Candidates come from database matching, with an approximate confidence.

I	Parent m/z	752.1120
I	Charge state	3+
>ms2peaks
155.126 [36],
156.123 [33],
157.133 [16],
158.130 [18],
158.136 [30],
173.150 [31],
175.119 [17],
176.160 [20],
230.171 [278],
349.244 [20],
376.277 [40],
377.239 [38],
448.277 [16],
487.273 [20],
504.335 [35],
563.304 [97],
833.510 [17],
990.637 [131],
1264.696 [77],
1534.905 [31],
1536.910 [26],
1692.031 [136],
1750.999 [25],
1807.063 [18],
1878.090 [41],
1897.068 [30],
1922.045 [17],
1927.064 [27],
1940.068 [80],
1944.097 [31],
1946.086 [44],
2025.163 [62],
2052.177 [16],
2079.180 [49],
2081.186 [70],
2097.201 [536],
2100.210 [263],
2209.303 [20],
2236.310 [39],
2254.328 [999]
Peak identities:
* 376.277 = y(1) +K[TMT6plex]
* 504.335 = y(2) +Q
* 990.637 = y(4) +K[TMT6plex]E
* 1692.031 = y(8)
* 1807.063 = y(9) +D
* 1878.090 = y(10) +A
* 377.239 = b(1) +[TMT6plex]-F
* 448.277 = b(2) +A
* 563.304 = b(3) +D
* 1264.696 = b(7)
* 1750.999 = b(9) +K[TMT6plex]E
* 349.244 = a(1)
* 2254.328 = p
* 230.171 = whole tag
Assignment: [TMT6plex]-FADTQK[TMT6plex]DK[TMT6plex]EQK[TMT6plex] (99%)
Elemental formula: C89[13C]16H172N20[15N]4O29
Calculated mass: 2253.3140 Da
Share of listed intensity explained: 55%
Backbone bonds with an ion: 6 of 10
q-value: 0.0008
From protein: CUGBP Elav-like family member 1 (CELF1, Q92879)
Protein positions: 185-195
Order not fixed by the main ion series: T4-D7, K8-E9

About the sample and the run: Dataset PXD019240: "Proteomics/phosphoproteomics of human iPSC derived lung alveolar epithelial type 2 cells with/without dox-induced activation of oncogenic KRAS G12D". Organism(s): Homo sapiens. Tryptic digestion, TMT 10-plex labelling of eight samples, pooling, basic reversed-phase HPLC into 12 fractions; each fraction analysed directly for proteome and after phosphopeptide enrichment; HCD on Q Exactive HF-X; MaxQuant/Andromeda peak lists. Experimental condition: strain: iPSC line with NKX2-1 GFP and SFTPC tdTomato reporters; material: iPSC-derived alveolar epithelial type 2 cells; genotype: doxycycline-inducible KRAS G12D in AAVS1; extract: whole proteome; tmt mix: doxycycline vs vehicle. Proteins were cut into peptides with trypsin. Mass spectrometer: Q Exactive HF-X. Note that fragments of known charge are reported as if singly charged.